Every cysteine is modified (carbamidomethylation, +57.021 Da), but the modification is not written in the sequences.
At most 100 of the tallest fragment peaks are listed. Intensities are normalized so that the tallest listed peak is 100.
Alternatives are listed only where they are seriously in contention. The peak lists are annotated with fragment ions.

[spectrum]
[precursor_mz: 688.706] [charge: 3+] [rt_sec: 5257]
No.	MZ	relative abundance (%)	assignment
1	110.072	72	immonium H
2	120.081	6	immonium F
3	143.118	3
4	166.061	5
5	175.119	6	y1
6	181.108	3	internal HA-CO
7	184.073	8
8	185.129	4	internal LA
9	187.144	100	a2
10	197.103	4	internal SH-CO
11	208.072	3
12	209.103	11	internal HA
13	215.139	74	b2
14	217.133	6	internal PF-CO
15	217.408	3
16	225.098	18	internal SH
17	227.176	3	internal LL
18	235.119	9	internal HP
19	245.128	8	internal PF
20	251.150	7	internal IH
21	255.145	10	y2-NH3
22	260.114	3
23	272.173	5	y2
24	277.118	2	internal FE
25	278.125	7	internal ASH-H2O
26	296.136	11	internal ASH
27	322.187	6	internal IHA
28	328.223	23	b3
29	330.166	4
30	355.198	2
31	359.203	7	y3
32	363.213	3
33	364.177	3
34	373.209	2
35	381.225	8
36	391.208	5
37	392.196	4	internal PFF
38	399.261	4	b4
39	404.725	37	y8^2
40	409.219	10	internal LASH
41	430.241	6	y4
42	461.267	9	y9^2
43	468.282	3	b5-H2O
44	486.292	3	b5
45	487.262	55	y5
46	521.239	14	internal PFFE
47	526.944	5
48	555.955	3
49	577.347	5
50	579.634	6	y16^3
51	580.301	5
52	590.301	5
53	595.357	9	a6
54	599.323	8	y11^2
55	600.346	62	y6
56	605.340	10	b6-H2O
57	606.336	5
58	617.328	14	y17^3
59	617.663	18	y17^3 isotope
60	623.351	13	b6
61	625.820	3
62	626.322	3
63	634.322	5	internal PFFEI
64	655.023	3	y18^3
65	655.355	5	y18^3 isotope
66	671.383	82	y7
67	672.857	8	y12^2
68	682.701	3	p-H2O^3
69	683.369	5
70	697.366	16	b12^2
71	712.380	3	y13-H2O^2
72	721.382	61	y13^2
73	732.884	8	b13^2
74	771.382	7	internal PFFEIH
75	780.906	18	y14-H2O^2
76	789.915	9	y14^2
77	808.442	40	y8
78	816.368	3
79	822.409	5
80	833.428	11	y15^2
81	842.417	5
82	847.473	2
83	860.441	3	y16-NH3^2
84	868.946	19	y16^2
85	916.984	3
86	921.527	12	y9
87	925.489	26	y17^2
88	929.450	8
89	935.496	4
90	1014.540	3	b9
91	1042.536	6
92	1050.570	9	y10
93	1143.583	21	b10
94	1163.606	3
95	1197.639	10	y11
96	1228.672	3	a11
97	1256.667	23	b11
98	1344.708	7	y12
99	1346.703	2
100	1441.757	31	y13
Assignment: TLLASHPFFEIHALGASPR
Reliability: 99%
Other possibilities: none in contention
Modifications: none; Backbone bonds with an ion: 18 of 18; Protein match: Aspartate-semialdehyde dehydrogenase (A0A0F7SNT6); Protein's organism: Phaffia rhodozyma; Precursor neutral mass: 2063.096 Da

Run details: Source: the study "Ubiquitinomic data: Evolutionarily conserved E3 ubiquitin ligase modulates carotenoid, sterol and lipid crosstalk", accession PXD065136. The sample comes from Phaffia rhodozyma. Proteins were extracted from 12 h cultures in urea buffer, alkylated with iodoacetamide, digested with trypsin and desalted on C18. K-ε-GG peptides were enriched by antibody. Analysis used nanoLC C18 on a Q Exactive HF-X in positive mode, DDA top20 with HCD. Digestion of the proteins employed trypsin. For these measurements the instrument was Q Exactive HF-X and fragmentation was done by HCD.